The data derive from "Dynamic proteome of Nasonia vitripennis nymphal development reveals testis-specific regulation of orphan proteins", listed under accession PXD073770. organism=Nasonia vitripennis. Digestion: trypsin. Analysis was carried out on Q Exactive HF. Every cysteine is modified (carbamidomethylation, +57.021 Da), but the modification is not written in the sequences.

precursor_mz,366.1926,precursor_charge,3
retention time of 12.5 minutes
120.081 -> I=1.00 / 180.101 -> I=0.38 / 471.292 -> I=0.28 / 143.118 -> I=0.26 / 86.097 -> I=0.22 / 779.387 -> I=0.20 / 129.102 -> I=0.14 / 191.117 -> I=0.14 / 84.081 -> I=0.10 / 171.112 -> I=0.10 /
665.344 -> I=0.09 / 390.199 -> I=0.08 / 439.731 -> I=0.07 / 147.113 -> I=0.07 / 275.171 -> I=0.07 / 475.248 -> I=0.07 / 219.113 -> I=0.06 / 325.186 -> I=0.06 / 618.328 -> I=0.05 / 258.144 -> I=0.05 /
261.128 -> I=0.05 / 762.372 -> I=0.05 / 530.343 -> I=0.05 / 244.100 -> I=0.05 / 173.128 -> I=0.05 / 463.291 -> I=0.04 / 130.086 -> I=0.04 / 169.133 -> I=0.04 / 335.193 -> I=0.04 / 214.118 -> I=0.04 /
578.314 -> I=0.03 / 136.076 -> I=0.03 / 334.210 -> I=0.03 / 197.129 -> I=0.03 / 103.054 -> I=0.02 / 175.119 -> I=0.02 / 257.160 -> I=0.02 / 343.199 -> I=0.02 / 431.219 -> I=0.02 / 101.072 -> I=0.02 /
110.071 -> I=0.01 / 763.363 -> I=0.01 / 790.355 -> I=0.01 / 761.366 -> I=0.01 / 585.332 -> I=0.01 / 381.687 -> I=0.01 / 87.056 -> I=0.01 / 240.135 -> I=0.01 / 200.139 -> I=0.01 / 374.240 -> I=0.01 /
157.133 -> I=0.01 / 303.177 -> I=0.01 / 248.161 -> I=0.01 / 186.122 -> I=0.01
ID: FAVNSDKSTK (confidence 0.99)
Modified residues: none | Calculated monoisotopic mass: 1095.5560 Da | Precursor mass error: -0.1 ppm | Share of listed intensity explained: 62% | Cleavages seen: 9 of 9 | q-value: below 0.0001 | Source protein: Uncharacterized protein (A0A7M7TCF4) | Position in protein: 523-532 | Precursor neutral mass: 1095.556 Da | Order not shown by the fragments: none
Assigned peaks: 120.081 = imm(F), 143.118 = int AV-CO, 779.387 = y7, 129.102 = y1-H2O, 191.117 = a2, 84.081 = imm(K-NH3), 171.112 = int AV, 665.344 = y6, 390.199 = y7²⁺, 439.731 = y8²⁺, 147.113 = y1, 475.248 = y9²⁺, 219.113 = b2, 762.372 = b7, 463.291 = y4, 130.086 = y1-NH3, 335.193 = y3, 214.118 = int VN, 578.314 = y5, 431.219 = y8-NH3²⁺, 761.366 = y7-H2O, 381.687 = b7²⁺, 87.056 = imm(N), 248.161 = y2, 186.122 = int VN-CO